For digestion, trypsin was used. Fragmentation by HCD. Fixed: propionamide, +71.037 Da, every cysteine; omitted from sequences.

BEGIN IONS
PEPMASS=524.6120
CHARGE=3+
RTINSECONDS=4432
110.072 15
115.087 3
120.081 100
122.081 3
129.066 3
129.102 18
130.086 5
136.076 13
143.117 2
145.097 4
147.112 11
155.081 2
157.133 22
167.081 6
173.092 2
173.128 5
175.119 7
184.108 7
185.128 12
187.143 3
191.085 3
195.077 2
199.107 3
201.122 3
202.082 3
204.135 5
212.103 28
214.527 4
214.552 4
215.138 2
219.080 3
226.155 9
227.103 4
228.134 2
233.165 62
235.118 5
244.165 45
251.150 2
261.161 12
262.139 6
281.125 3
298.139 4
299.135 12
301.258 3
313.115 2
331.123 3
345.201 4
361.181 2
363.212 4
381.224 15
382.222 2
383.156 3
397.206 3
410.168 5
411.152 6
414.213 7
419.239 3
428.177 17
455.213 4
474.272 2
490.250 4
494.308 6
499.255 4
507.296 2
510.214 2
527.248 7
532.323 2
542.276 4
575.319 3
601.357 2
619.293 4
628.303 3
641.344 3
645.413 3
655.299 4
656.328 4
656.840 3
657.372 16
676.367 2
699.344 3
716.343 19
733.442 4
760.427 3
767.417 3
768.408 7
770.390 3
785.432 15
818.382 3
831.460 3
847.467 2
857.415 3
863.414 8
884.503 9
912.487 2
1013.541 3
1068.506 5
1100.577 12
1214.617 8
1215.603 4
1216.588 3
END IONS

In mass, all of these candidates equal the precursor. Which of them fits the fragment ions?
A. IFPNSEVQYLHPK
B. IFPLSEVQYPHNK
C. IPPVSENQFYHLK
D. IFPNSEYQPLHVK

IFPNSEVQYLHPK (A). Matched b and y ions: 11 for A, 4 for B, 1 for C and 7 for D.

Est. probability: 99%
Ion assignments:
120.081,imm(F)
233.165,a2
244.165,y2
212.103,int PN
129.102,y1-H2O
428.177,int PNSE
657.372,y5
381.224,y3
110.072,imm(H)
785.432,y6
136.076,imm(Y)
1100.577,y9
261.161,b2
299.135,int PNS
147.112,y1
884.503,y7
226.155,y2-H2O
1214.617,y10
768.408,y6-NH3
414.213,int YLH
527.248,int PNSEV
184.108,int PN-CO
494.308,y4
235.118,int HP
130.086,y1-NH3
363.212,y3-H2O
542.276,y9-NH3^2
331.123,int NSE
1013.541,y8
202.082,int NS
281.125,int PNS-H2O
313.115,int NSE-H2O
228.134,int VQ
251.150,int LH